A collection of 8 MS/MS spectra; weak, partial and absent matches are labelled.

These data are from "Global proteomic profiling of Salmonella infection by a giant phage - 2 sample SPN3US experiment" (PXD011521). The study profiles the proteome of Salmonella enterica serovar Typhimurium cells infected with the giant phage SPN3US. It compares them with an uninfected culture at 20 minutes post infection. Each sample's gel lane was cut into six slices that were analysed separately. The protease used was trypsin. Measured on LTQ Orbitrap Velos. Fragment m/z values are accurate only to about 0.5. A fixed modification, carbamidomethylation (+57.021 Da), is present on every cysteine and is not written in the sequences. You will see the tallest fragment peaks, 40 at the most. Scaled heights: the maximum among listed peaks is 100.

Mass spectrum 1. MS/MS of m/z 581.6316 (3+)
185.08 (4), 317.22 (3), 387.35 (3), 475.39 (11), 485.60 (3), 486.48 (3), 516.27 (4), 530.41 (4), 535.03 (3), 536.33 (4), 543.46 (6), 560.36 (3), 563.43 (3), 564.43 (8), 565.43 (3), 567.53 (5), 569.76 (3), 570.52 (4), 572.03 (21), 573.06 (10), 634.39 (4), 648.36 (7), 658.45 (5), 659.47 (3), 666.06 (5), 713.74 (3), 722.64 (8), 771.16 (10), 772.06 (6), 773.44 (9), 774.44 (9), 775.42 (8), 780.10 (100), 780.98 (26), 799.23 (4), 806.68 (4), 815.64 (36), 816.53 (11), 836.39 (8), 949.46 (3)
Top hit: IADLKGQN[Deamidated]EDQNVGIK
Posterior probability: 0.50
Alternative assignments: IADLKGQ[Deamidated]NEDQNVGIK (confidence 0.40); IADLKGQNEDQ[Deamidated]NVGIK (confidence 0.05)
The doubt is over which residue is modified.
Observed mass: 1741.873 Da
Fragment ions, taking the likeliest candidate:
317.22 y3+
530.41 y5+
658.45 y6+
773.44 y7+
387.35 y7++
666.06 y12++
722.64 y13++
780.10 y14++
815.64 y15++
185.08 b2+
543.46 b10++
771.16 y14-H2O++
659.47 y6+ M+1

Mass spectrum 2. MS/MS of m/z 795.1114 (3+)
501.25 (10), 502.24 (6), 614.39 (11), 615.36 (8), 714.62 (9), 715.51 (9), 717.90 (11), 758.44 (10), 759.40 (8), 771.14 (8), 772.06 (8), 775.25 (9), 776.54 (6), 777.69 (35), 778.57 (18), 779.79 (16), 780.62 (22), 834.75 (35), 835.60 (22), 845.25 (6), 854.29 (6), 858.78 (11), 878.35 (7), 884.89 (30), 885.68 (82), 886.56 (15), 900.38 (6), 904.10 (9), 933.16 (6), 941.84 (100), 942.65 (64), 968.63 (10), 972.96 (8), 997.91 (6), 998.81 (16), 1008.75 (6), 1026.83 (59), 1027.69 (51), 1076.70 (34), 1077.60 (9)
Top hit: ACVGIITNPVN[Deamidated]TTVAIAAEVLKK
Posterior probability: 0.65
Alternative assignments: ACVGIITN[Deamidated]PVNTTVAIAAEVLKK (confidence 0.15)
The doubt is over which residue is modified.
Observed mass: 2382.312 Da
Fragment ions, taking the likeliest candidate:
758.44 y7+
777.69 y15++
834.75 y16++
885.68 y17++
941.84 y18++
1026.83 y20++
1076.70 y21++
501.25 b5+
614.39 b6+
884.89 b18++
933.16 y18-H2O++
998.81 y19++ or b20++

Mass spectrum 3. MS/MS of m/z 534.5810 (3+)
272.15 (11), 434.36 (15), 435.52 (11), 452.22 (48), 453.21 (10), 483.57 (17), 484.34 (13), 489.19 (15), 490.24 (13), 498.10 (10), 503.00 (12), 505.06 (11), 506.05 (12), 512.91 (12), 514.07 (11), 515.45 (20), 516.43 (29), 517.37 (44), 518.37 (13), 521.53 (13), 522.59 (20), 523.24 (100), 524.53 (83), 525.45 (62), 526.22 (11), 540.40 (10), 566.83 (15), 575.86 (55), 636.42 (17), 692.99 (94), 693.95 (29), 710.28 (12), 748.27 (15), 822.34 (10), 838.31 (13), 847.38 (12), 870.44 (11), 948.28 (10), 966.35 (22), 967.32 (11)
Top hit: PSFTM[Oxidation]GGTGGGIAYNR
Posterior probability: 0.70
Alternative assignments: P[Oxidation]SFTMGGTGGGIAYNR (confidence 0.15)
The doubt is over which residue is modified.
Observed mass: 1600.721 Da
Fragment ions, taking the likeliest candidate:
452.22 y3+
523.24 y4+
636.42 y5+
692.99 y6+
966.35 b11+
540.40 b12++
575.86 b13++
272.15 y2-NH3+
566.83 b13-H2O++
483.57 y10++ or b11++
453.21 y3+ M+1
693.95 y6+ M+1
967.32 b11+ M+1

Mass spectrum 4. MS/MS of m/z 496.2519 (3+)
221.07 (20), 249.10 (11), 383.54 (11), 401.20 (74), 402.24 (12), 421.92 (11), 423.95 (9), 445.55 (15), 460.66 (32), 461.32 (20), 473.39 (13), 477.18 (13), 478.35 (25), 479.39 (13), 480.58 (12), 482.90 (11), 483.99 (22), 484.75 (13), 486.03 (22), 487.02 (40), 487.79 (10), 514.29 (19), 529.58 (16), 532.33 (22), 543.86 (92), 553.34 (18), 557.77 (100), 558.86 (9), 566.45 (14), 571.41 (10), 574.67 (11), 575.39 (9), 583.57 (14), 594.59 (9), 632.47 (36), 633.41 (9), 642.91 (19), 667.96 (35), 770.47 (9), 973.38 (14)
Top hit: unknown
Observed mass: 1485.734 Da

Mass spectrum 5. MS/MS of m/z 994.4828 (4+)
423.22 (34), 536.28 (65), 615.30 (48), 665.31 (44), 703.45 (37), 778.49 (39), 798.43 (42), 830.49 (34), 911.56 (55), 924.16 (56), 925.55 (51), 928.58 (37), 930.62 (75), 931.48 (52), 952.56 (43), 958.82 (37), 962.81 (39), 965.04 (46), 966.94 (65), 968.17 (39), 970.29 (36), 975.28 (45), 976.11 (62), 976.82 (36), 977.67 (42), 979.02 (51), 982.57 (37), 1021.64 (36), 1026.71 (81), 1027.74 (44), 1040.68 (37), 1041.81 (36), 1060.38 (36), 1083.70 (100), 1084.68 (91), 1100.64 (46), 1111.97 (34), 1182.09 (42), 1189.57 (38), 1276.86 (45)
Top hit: VLELIDDCIACGVDKLIDANGGPVW[Dioxidation]SEASFTALHEK
Posterior probability: 0.25
Observed mass: 3973.902 Da
Fragment ions:
966.94 y18++
798.43 b7+

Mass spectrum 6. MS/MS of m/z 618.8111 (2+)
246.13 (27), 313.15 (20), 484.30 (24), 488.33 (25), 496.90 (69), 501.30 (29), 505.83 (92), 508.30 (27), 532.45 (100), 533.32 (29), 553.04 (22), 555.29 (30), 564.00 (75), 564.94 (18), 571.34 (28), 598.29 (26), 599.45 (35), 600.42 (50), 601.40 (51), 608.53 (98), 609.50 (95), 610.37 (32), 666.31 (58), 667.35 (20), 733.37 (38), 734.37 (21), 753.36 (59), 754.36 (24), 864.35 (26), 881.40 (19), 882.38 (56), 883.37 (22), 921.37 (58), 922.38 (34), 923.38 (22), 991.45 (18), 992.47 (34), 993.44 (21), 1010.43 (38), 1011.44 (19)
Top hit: LLQQ[Deamidated]SGTFDAR
Posterior probability: 0.65
Alternative assignments: LLQ[Deamidated]QSGTFDAR (confidence 0.30)
The doubt is over which residue is modified.
Observed mass: 1235.608 Da
Fragment ions, taking the likeliest candidate:
246.13 y2+
508.30 y4+
666.31 y6+
753.36 y7+
882.38 y8+
1010.43 y9+
505.83 y9++
484.30 b4+
571.34 b5+
991.45 b9+
864.35 y8-H2O+
667.35 y6+ M+1
754.36 y7+ M+1
883.37 y8+ M+1
1011.44 y9+ M+1

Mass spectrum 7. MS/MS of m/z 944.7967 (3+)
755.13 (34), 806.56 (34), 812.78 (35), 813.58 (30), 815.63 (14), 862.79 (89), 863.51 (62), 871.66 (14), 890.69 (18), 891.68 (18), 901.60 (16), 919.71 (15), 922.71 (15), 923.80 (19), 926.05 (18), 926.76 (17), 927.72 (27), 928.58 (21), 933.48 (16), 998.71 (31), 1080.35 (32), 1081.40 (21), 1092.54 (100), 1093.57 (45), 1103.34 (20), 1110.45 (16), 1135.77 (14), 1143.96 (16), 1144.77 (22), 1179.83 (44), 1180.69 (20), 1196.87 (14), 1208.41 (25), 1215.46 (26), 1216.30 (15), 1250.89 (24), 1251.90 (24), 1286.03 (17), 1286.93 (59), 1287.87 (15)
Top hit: FIAAAAQ[Deamidated]YTDGVDPWHILETGGTEIR
Posterior probability: 0.35
Alternative assignments: FIAAAAQYTDGVDPWHILETGGTEIR selected as M+1 (confidence 0.25)
Deamidation and a 13C precursor both add about 1 Da.
Observed mass: 2831.368 Da
Fragment ions, taking the likeliest candidate:
755.13 y13++
812.78 y14++
890.69 y16++
998.71 y18++
1080.35 y19++
1144.77 y20++
1179.83 y21++
1215.46 y22++
1286.93 y24++
1110.45 b11+

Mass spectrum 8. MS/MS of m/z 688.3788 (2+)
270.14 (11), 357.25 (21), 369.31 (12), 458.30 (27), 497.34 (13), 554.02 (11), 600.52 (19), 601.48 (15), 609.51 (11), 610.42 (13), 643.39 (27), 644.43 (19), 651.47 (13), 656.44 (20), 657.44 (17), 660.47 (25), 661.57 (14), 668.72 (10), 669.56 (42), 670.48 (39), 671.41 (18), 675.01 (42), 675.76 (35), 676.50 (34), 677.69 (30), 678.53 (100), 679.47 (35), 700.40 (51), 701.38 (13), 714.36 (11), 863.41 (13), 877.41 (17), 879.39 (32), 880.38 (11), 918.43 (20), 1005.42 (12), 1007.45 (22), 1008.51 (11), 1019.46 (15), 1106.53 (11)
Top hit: no reliable match
Observed mass: 1374.743 Da